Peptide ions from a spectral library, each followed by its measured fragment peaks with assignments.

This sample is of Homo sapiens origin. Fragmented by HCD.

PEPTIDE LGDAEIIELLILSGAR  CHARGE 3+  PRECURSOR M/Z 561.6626
110.0719 / 2
120.0815 / 2
129.1027 / 2
143.1184 / 2 = a2
158.0927 / 7 = y1-NH3
171.1129 / 2 = b2
173.1289 / 2
175.1195 / 16 = y1
199.1811 / 18 = int(II-CO)
201.0875 / 5 = int(AE)
215.1397 / 4 = int(EI-CO)
216.0980 / 2 = int(SGA)
227.1756 / 16 = int(II)
243.1340 / 12 = int(EI)
246.1556 / 2 = y2
268.1408 / 2
286.1466 / 9 = y3-NH3
303.1783 / 30 = y3
314.1727 / 8 = int(AEI)
316.1136 / 2 = int(DAE)
329.1829 / 2 = a4
356.2194 / 8 = int(EII)
357.1768 / 2 = b4
372.2010 / 2 = y4-H2O
373.1354 / 5 = int(GDAE)
373.1844 / 7 = y4-NH3
390.2105 / 76 = y4
397.1732 / 2
427.2551 / 4 = int(AEII)
458.2248 / 2 = a5
468.2089 / 5 = b5-H2O
469.2201 / 2
469.3028 / 5 = int(IIEL)
485.2815 / 2 = y5-H2O
486.2173 / 16 = b5
486.2767 / 3
503.2953 / 100 = y5
510.2554 / 4
554.2835 / 6
571.3087 / 5 = a6
581.2937 / 2 = b6-H2O
597.2496 / 2
598.3544 / 2
599.3017 / 27 = b6
616.3790 / 88 = y6
667.3661 / 2
669.3829 / 2
683.3282 / 2
710.3395 / 4
712.3870 / 14 = b7
728.3442 / 14
729.4623 / 32 = y7
782.4645 / 2
813.4366 / 2 = a8
823.4224 / 7 = b8-H2O
841.4307 / 35 = b8
842.4126 / 12
842.5535 / 8 = y8
909.5008 / 4
936.5099 / 5 = b9-H2O
954.5152 / 26 = b9
971.5957 / 8 = y9
1067.5953 / 9 = b10
1084.6688 / 2 = y10
Posterior probability: 99%

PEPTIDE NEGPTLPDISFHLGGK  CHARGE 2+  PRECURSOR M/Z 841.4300
120.0814 / 8 = Imm-F
175.1199 / 5
181.0976 / 5 = int(PT-H2O)
199.0717 / 3
199.1088 / 3 = int(PT)
212.1033 / 3
216.0985 / 5 = a2
226.0831 / 3 = b2-H2O
227.0673 / 4 = b2-NH3
238.1191 / 7 = int(GPT-H2O)
244.0936 / 10 = b2
245.0774 / 10
256.1301 / 9 = int(GPT)
261.1567 / 6 = y3
294.1828 / 4
298.1416 / 3
301.1144 / 5 = b3
326.1352 / 3
340.1623 / 3
341.2186 / 3
344.1460 / 5
349.1517 / 5
351.2035 / 5
367.1628 / 4
374.2407 / 5 = y4
452.2260 / 5
464.1793 / 7
481.2036 / 3 = b5-H2O
482.1898 / 4 = b5-NH3
511.3009 / 8 = y5
535.7872 / 6 = y10++
549.2715 / 3
577.2641 / 8
584.3035 / 4 = a6
592.3277 / 3 = y11++
594.2900 / 7 = b6-H2O
595.2761 / 7 = b6-NH3
612.3021 / 5 = b6
615.2898 / 8
658.3726 / 5 = y6
669.3392 / 3
680.7686 / 3
691.3848 / 4 = y13++
697.3320 / 8 = int(PDISFH)
698.3263 / 4
719.8945 / 5 = y14++
745.4031 / 8 = y7
762.3601 / 9
782.4217 / 3
810.4153 / 8
849.3912 / 18
858.4866 / 10 = y8
867.4384 / 3
924.4630 / 3
942.4724 / 3
973.5071 / 4 = y9
996.4612 / 13
1052.5581 / 6 = y10-H2O
1070.5667 / 100 = y10
1183.6462 / 8 = y11
1284.7013 / 3 = y12
1339.6031 / 5
1381.7531 / 6 = y13
1438.7743 / 4 = y14
Posterior probability: 90%

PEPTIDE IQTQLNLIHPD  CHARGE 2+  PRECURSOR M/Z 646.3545
110.0713 / 3 = Imm-H
120.0806 / 3
131.1184 / 13
136.0761 / 8
185.1652 / 9
212.1028 / 3 = int(QT-H2O)
213.1604 / 9
214.1546 / 4 = a2
225.1238 / 19 = b2-NH3
230.1144 / 7 = int(QT)
231.0980 / 26 = y2
242.1505 / 67 = b2
251.1514 / 4 = int(IH)
253.1181 / 3
273.0301 / 3
315.0403 / 4
325.1869 / 3 = b3-H2O
343.1983 / 13 = b3
350.1452 / 5 = y3-H2O
368.1572 / 30 = y3
453.2503 / 3 = b4-H2O
454.2316 / 3 = b4-NH3
471.2007 / 5
471.2580 / 4 = b4
471.9874 / 3
478.2786 / 4 = int(NLIH)
481.2419 / 9 = y4
496.9969 / 8
516.7673 / 6
517.2775 / 5
525.7834 / 7 = y9++
565.8199 / 3
566.3288 / 4 = b5-H2O
572.2995 / 3
580.8073 / 11 = y10-H2O++
584.3423 / 4 = b5
589.8138 / 7 = y10++
591.3709 / 4
594.3261 / 11 = y5
628.8375 / 18
637.3500 / 51 = p-H2O++
638.8378 / 3
681.3613 / 4 = b6-NH3
698.3855 / 3 = b6
708.3688 / 21 = y6
716.3983 / 3
794.4401 / 3 = b7-NH3
811.4775 / 4
820.4706 / 15
821.4561 / 28 = y7
863.4655 / 3
907.5362 / 3
924.5526 / 3 = b8
932.4919 / 6 = y8-NH3
949.5165 / 15 = y8
978.4905 / 6
1032.5319 / 5
1041.4664 / 3
1043.6038 / 3 = b9-H2O
1044.5970 / 4
1050.5603 / 100 = y9
1061.6165 / 7 = b9
1077.5629 / 9
1161.5988 / 3 = y10-NH3
Posterior probability: 99%

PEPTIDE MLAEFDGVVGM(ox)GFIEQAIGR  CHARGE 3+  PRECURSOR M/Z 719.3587
120.0815 / 41 = Imm-F
124.0395 / 7
129.1026 / 7
136.0759 / 11
147.1134 / 4
172.1164 / 15
175.1197 / 17 = y1
183.1499 / 8
188.0381 / 7
201.0873 / 11 = int(AE)
205.0649 / 19 = int(GM(ox))
211.1444 / 11
217.1376 / 66 = a2
232.1410 / 47 = y2
242.1502 / 4 = int(AIG)
243.1347 / 4 = int(IE)
245.1325 / 38 = b2
249.1603 / 4
261.1578 / 7
262.0875 / 13 = int(GM(ox)G)
272.1257 / 4 = int(DGV)
316.1702 / 18 = b3
345.2261 / 17 = y3
381.1601 / 11
391.1984 / 9
416.2652 / 27 = y4
445.2142 / 10 = b4
462.2340 / 4
480.2272 / 7
522.2399 / 4
527.3049 / 6
530.2288 / 7
544.3233 / 46 = y5
563.2792 / 9
603.3458 / 4
619.2782 / 8
650.2986 / 4
655.3525 / 9 = y6-H2O
662.2936 / 12
673.3648 / 97 = y6
676.3667 / 11
677.3613 / 4
707.3087 / 4 = b6
763.3897 / 4
764.3399 / 10 = b7
786.4484 / 100 = y7
789.4556 / 5
803.4663 / 10
857.4683 / 4
863.3964 / 21 = b8
916.5537 / 4
926.4451 / 7
933.5159 / 18 = y8
962.4576 / 8 = b9
990.5418 / 59 = y9
1019.4928 / 8 = b10
1073.5807 / 8 = y10-CH4SO
1130.6016 / 31 = y11-CH4SO
1137.5835 / 4 = y10
1194.6025 / 26 = y11
1223.5305 / 4
1229.6630 / 10 = y12-CH4SO
1231.7072 / 15
1293.6722 / 8 = y12
Posterior probability: 99%

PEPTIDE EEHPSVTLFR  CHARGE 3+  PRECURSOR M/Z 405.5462
110.0721 / 26 = Imm-H
120.0815 / 36 = Imm-F
129.1029 / 6
130.0871 / 6
147.1134 / 7
157.0979 / 7 = int(PS-CO)
158.0929 / 7 = y1-NH3
167.0822 / 4 = int(PS-H2O)
175.1197 / 36 = y1
185.0927 / 6 = int(PS)
187.1450 / 25 = int(TL-CO)
190.0983 / 8
215.1399 / 7 = int(TL)
221.1045 / 4
233.1657 / 7
235.1199 / 6 = int(HP)
249.0990 / 8 = int(EH-H2O)
258.6148 / 9
267.1099 / 8 = int(EH)
267.6200 / 19
272.6123 / 11
281.1255 / 12
281.6198 / 6 = b5-H2O++
294.1825 / 6
304.1413 / 4
305.1621 / 22 = y2-NH3
308.1490 / 11
317.1547 / 6
322.1886 / 100 = y2
350.1471 / 13
360.1311 / 5
365.2199 / 6
378.1423 / 62 = b3-H2O
381.6769 / 7 = b7-H2O++
385.2086 / 4 = int(PSVT)
393.5382 / 4
396.1531 / 21 = b3
401.2371 / 5 = y7-H2O++
418.2470 / 4 = y3-NH3
432.6419 / 14
435.2733 / 92 = y3
441.6471 / 5
475.1968 / 7 = b4-H2O
476.2535 / 5
492.2946 / 7
518.3107 / 7 = y4-H2O
519.3005 / 4 = y4-NH3
534.2319 / 7
536.3217 / 96 = y4
544.2175 / 45
562.2282 / 46 = b5-H2O
580.2388 / 11 = b5
615.2917 / 6
633.3019 / 13
635.3903 / 7 = y5
643.2865 / 20
661.2968 / 19 = b6-H2O
679.3090 / 6 = b6
704.4144 / 5 = y6-H2O
722.4233 / 7 = y6
744.3353 / 14
762.3445 / 8 = b7-H2O
819.4763 / 7 = y7
864.2762 / 4
Posterior probability: 98%